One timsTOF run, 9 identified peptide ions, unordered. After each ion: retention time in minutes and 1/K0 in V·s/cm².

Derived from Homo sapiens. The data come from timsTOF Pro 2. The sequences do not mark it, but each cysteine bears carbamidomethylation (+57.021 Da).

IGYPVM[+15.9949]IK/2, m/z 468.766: 55.6 min, 1/K0 0.847
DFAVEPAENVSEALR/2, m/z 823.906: 75.1 min, 1/K0 1.072
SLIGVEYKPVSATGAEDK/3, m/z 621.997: 57.6 min, 1/K0 0.944
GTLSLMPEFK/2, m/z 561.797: 74.5 min, 1/K0 0.918
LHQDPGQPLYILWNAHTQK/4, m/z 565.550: 69.5 min, 1/K0 0.896
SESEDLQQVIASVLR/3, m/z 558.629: 99.1 min, 1/K0 0.866
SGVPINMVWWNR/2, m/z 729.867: 84.5 min, 1/K0 0.992
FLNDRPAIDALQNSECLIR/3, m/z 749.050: 79.2 min, 1/K0 0.908
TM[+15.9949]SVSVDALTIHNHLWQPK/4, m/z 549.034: 67.3 min, 1/K0 0.888